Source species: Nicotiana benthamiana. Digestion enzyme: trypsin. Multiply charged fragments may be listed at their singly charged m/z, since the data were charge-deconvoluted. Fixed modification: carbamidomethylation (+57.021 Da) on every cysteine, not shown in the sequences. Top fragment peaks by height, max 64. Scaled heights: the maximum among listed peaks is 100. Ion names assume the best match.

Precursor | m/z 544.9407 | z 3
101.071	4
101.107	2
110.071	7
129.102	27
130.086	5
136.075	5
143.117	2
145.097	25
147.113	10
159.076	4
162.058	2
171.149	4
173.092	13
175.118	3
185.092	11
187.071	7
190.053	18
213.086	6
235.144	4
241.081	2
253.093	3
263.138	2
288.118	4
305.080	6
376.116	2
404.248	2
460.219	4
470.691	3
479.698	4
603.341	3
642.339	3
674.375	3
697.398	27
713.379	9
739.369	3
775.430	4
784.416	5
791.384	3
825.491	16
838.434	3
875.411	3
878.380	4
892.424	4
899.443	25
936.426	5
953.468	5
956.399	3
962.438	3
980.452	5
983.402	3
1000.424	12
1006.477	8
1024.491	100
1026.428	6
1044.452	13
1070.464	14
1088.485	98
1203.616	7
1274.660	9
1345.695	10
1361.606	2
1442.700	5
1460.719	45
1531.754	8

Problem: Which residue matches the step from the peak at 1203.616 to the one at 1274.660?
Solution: The residue mass of alanine (A) is 71.037, which matches the gap of 71.044.

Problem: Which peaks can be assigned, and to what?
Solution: 1460.719 -> y13; 129.102 -> y1-H2O; 145.097 -> a2; 173.092 -> b2; 1345.695 -> y12; 147.113 -> y1; 1274.660 -> y11; 1531.754 -> y14; 1203.616 -> y10; 1442.700 -> y13-H2O; 130.086 -> y1-NH3; 101.071 -> Imm-Q; 288.118 -> b3; 404.248 -> y3; 101.107 -> Imm-K

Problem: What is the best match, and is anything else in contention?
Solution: TADAADEQALKDKEK
Estimated probability: 99%

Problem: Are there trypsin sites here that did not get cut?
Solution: Missed sites: 2, after K11 and K13.